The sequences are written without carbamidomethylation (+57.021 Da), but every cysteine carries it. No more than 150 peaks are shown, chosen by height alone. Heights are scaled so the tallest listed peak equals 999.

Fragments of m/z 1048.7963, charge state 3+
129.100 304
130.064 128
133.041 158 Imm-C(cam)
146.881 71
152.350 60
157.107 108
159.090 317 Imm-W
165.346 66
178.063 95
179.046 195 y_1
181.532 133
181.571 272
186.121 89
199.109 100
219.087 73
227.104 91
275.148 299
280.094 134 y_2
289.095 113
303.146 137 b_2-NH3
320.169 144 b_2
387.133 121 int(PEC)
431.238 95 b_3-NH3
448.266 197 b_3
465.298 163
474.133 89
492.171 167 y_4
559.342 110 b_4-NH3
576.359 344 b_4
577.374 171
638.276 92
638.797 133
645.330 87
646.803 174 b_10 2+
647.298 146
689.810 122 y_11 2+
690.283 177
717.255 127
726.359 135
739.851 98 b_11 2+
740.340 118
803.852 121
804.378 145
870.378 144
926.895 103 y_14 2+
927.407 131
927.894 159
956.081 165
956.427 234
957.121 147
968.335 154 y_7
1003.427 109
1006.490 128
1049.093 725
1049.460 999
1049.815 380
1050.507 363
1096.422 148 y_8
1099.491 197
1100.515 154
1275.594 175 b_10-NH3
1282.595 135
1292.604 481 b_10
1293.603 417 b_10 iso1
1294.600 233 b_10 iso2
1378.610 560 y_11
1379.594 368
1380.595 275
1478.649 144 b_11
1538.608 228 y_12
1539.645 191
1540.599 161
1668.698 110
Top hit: RYKKPECQSDWQCPGKKRCCPDTC - 99%
Mods: only the fixed ones
Elemental formula: C128H202N42O41S5
Calculated mass: 3143.3616 Da
Mass error: +1.7 ppm
Matched intensity: 36%
Bond coverage: 12 of 23
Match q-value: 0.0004
Source protein: Antileukoproteinase (SLPI, P03973)
Protein positions: 45-68
Measured neutral mass: 3143.367 Da
Stretches of unproven order: R1-Y2, P5-D10, P14-K16, R18-C20, P21-D22

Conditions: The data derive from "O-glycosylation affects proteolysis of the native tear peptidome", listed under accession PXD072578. This one is from Homo sapiens. Data were acquired on peptides that had not been treated with a protease. Which instrument and fragmentation? Orbitrap Eclipse and HCD.